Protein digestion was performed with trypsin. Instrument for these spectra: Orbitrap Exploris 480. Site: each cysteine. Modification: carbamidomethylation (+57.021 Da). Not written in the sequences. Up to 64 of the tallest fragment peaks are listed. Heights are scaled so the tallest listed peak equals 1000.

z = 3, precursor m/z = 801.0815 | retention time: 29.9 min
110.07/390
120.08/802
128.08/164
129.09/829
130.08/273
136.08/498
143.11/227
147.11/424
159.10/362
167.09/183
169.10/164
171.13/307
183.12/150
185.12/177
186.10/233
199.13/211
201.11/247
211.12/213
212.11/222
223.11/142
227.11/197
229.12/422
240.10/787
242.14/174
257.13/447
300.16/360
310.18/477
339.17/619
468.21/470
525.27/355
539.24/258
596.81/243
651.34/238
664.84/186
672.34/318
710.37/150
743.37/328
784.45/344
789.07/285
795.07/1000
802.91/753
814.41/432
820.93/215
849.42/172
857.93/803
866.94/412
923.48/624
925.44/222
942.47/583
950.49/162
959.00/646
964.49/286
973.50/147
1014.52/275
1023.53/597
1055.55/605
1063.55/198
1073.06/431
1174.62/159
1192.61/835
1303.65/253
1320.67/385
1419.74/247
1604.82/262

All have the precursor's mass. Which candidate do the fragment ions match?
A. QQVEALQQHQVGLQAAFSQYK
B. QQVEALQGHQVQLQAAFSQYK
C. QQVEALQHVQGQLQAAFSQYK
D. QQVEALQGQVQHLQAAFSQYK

QQVEALQGQVQHLQAAFSQYK, labeled D. The counts of b and y ions that match are 16 for A, 16 for B, 16 for C and 21 for D.

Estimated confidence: very high, 99%
Identified fragments:
- y1, 147.11
- y2, 310.18
- y4, 525.27
- y5, 672.34
- y6, 743.37
- y7, 814.41
- y8, 942.47
- y9, 1055.55
- y10, 1192.61
- y10(2+), 596.81
- y11, 1320.67
- y12, 1419.74
- y12(2+), 710.37
- y14, 1604.82
- y14(2+), 802.91
- y15(2+), 866.94
- y16(2+), 923.48
- y17(2+), 959.00
- y18(2+), 1023.53
- y19(2+), 1073.06
- b2, 257.13
- y8-17, 925.44
- y11-17, 1303.65
- y15-18(2+), 857.93
- y17-17(2+), 950.49
- y18-18(2+), 1014.52
- b2-17, 240.10
- b3-17, 339.17
- b4-17, 468.21
- b5-17, 539.24
- b6-18, 651.34
- b9-18, 964.49
- b10-18, 1063.55
- b12-18(2+), 664.84
- b15-18(2+), 820.93
- b18-18(2+), 973.50
- p-18(3+), 795.07
- VEA internal, 300.16
- imm. H, 110.07
- imm. F, 120.08
- imm. Y, 136.08